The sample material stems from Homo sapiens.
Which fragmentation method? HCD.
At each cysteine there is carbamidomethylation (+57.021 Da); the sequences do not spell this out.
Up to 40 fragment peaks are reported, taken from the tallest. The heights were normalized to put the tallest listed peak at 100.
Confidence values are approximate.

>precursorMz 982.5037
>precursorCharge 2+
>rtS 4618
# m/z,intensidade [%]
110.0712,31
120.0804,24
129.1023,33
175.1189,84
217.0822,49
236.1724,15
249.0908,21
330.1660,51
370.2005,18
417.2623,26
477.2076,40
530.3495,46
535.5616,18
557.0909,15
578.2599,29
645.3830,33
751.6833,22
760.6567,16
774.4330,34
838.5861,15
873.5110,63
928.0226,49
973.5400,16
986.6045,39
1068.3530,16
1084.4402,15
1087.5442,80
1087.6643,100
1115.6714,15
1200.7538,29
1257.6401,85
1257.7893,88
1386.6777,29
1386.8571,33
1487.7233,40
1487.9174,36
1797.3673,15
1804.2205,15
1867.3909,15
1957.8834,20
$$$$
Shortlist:
* TDIM(+15.99)TEGITIVEDINKR, fairly confident
PTMs: oxidation on M4 | Chemical formula: C82H142N22O31S | Monoisotopic mass: 1962.9932 Da | Mass error: -0.2 ppm | Organism: Homo sapiens | Measured neutral mass: 1962.993 Da
Explained peaks: [(175.1189, "y1"), (217.0822, "b2"), (330.1660, "b3"), (417.2623, "y3"), (477.2076, "b4"), (530.3495, "y4"), (578.2599, "b5"), (645.3830, "y5"), (774.4330, "y6")]